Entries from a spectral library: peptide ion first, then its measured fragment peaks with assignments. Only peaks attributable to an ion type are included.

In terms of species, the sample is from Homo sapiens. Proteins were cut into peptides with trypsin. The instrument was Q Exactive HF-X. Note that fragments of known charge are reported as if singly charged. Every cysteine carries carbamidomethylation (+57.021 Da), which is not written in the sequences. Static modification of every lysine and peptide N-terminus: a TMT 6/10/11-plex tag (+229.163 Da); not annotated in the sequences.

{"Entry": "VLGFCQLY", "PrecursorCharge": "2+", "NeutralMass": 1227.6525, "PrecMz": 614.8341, "peaks": [[101.071, 111, "imm. Q"], [120.081, 478, "imm. F"], [133.043, 346, "imm. C(cam)"], [136.076, 125, "imm. Y"], [182.081, 122, "y1"], [230.170, 341, "cleaved tag"], [289.096, 107, "internal-CQ"], [295.165, 44, "y2"], [301.243, 121, "a1"], [329.238, 302, "b1"], [442.322, 242, "b2"], [499.343, 1000, "b3"], [618.417, 229, "a4"], [646.412, 684, "b4"], [778.448, 139, "a5"], [806.443, 220, "b5"], [906.505, 85, "a6"], [934.500, 135, "b6"]]}
Match probability: 99%

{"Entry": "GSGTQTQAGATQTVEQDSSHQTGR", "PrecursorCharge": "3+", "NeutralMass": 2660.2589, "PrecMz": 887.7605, "peaks": [[101.071, 273, "imm. Q"], [175.119, 165, "y1"], [212.103, 313, "internal-TQ-H2O"], [230.114, 463, "internal-TQ"], [232.140, 148, "y2"], [333.188, 263, "y3"], [461.247, 258, "y4"], [532.293, 281, "b4"], [598.306, 204, "y5"], [642.341, 178, "b5-H2O"], [660.352, 760, "b5"], [685.338, 178, "y6"], [733.404, 110, "a6"], [743.389, 560, "b6-H2O"], [761.399, 655, "b6"], [772.370, 791, "y7"], [871.447, 410, "b7-H2O"], [889.459, 710, "b7"], [942.481, 168, "b8-H2O"], [960.495, 900, "b8"], [998.430, 223, "y9-NH3"], [1000.493, 107, "b9-NH3"], [1015.455, 465, "y9"], [1017.518, 638, "b9"], [1060.560, 154, "a10"], [1088.555, 483, "b10"], [1126.484, 297, "y10-H2O"], [1144.497, 1000, "y10"], [1171.591, 138, "b11-H2O"], [1189.604, 266, "b11"], [1243.565, 502, "y11"], [1344.613, 558, "y12"], [1455.646, 146, "y13-NH3"], [1472.670, 148, "y13"], [1573.723, 136, "y14"]]}
Match probability: 99%

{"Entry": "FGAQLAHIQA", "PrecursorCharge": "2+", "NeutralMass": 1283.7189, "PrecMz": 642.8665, "peaks": [[101.071, 46, "imm. Q"], [110.071, 1000, "imm. H"], [120.081, 32, "imm. F"], [181.108, 50, "internal-AH-CO"], [200.103, 64, "y2-H2O"], [201.087, 50, "y2-NH3"], [209.103, 35, "internal-AH"], [218.114, 29, "y2"], [223.155, 94, "internal-HI-CO"], [230.170, 302, "cleaved tag"], [242.150, 57, "internal-QL"], [251.150, 72, "internal-HI"], [322.187, 25, "internal-LAH"], [331.198, 12, "y3"], [349.244, 18, "a1"], [377.239, 55, "b1"], [434.261, 35, "b2"], [468.256, 16, "y4"], [477.302, 17, "a3"], [505.297, 108, "b3"], [605.362, 54, "a4"], [633.356, 545, "b4"], [718.447, 65, "a5"], [746.441, 462, "b5"], [789.483, 65, "a6"], [817.478, 697, "b6"], [926.541, 106, "a7"], [954.535, 152, "b7"]]}
Match probability: 99%

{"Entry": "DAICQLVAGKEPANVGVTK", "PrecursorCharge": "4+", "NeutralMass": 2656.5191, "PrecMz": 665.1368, "peaks": [[101.071, 48, "imm. Q"], [102.055, 27, "imm. E"], [133.043, 98, "imm. C(cam)"], [230.170, 1000, "cleaved tag"], [345.198, 43, "b1"], [376.275, 291, "y1"], [388.239, 24, "a2"], [416.234, 154, "b2"], [477.323, 137, "y2"], [501.324, 71, "a3"], [529.318, 266, "b3"], [544.329, 23, "internal-GKE"], [576.392, 29, "y3"], [615.367, 51, "internal-AGKE"], [633.413, 117, "y4"], [689.349, 131, "b4"], [789.413, 33, "a5"], [817.408, 154, "b5"], [930.491, 43, "b6"], [1557.937, 26, "y11"], [1628.975, 43, "y12"]]}
Match probability: 99%